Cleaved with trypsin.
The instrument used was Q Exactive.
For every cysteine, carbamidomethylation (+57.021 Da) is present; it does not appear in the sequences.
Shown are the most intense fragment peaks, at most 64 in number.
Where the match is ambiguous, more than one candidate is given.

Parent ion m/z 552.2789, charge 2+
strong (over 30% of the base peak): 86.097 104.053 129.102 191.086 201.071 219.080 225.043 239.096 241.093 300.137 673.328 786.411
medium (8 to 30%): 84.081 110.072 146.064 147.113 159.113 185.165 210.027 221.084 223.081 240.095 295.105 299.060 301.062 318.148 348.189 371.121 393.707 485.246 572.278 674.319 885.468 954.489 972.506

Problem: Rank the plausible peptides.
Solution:
#1 MSVLTSHSGGK [0.99]

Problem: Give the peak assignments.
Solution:
- y8, 786.411
- y7, 673.328
- b3-H2O, 300.137
- y1-H2O, 129.102
- M immonium, 104.053
- L/I immonium, 86.097
- a2, 191.086
- b2-H2O, 201.071
- b2, 219.080
- y9, 885.468
- b3, 318.148
- K-NH3 immonium, 84.081
- y1, 147.113
- y10, 972.506
- y6, 572.278
- y4, 348.189
- H immonium, 110.072
- y8^2, 393.707
- y10-H2O, 954.489
- y5, 485.246

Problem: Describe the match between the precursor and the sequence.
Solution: Calculated m/z 552.2793 implies an error of -0.8 ppm.

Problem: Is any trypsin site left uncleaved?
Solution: It has none.

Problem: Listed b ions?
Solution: b2 and b3.